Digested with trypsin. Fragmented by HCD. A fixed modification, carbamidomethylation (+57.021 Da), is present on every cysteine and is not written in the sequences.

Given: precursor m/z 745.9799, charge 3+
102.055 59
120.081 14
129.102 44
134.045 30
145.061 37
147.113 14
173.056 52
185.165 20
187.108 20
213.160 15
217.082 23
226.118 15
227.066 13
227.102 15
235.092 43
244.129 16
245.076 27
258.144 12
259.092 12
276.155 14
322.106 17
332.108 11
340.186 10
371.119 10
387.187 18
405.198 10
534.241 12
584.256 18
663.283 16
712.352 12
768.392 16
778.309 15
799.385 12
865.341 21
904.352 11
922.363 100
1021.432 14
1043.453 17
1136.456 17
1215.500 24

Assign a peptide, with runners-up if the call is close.
[Carbamyl]-ESEDKPEIEDVGSDEEEEK
Confidence: firm, 99%

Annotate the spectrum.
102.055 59 Imm-E
120.081 14 ?
129.102 44 y1-H2O
134.045 30 ?
145.061 37 a1
147.113 14 y1
173.056 52 b1
185.165 20 ?
187.108 20 ?
213.160 15 ?
217.082 23 SE internal
226.118 15 ?
227.066 13 ED-H2O internal
227.102 15 PE internal
235.092 43 ?
244.129 16 DK internal
245.076 27 ED internal
258.144 12 y2-H2O
259.092 12 EE internal
276.155 14 y2
322.106 17 ?
332.108 11 SED internal
340.186 10 PEI internal
371.119 10 b3-H2O
387.187 18 y3-H2O
405.198 10 y3
534.241 12 y4
584.256 18 PEIED internal
663.283 16 y5
712.352 12 ?
768.392 16 ?
778.309 15 y6
799.385 12 ?
865.341 21 y7
904.352 11 y8-H2O
922.363 100 y8
1021.432 14 y9
1043.453 17 ?
1136.456 17 y10
1215.500 24 b10

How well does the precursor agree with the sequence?
Computed m/z 745.9802, giving -0.3 ppm error.

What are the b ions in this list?
b1 and b10.

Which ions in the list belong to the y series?
y1, y2, y3, y4, y5, y6, y7, y8, y9 and y10.

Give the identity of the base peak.
Ion: y8. m/z: 922.363. Corresponds to the last 8 residues (GSDEEEEK), charge 1+.